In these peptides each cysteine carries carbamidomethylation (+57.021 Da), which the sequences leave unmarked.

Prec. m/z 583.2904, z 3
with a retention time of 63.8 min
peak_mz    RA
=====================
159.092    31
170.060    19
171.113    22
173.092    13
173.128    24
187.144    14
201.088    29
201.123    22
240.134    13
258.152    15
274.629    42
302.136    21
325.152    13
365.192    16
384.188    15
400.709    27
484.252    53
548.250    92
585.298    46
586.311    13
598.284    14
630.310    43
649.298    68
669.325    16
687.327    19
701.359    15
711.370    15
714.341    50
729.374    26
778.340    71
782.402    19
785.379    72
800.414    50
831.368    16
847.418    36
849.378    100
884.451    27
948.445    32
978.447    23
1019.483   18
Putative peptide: ISGASVDVAVAETPEM(ox)R
Confidence in the match: confident
Elemental formula: C72H122N20O28S
Mass error: +2.0 ppm
Matched intensity: 78%
Bond coverage: 8 of 16
Protein: CAHS6 (RvY_01096-1, A0A1D1UM97)
Species: Ramazzottius varieornatus
Annotation: y7 at 849.378; y4 at 548.250; y7-CH4SO at 785.379; y6 at 778.340; y5 at 649.298; y4-CH4SO at 484.252; b9 at 800.414; y6-CH4SO at 714.341; y5-CH4SO at 585.298; b7 at 630.310; y4^2+ at 274.629; y8 at 948.445; internal AE at 201.088; y8-CH4SO at 884.451; b8 at 729.374; a2 at 173.128; internal VA at 171.113; b2 at 201.123; internal SVD at 302.136; b9-H2O at 782.402; y9 at 1019.483; y7-H2O at 831.368; b8-H2O at 711.370; y5^2+ at 325.152; internal AE-CO at 173.092; b3-H2O at 240.134

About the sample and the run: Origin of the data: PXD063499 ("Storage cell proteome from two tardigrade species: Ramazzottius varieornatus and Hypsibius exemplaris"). The study's record names Ramazzottius varieornatus and Hypsibius exemplaris. Sample details: material: storage cells; treatment: starved 48 h. The peptides come from proteins digested with trypsin. Spectra were acquired by HCD fragmentation; the instrument was Orbitrap Exploris 480.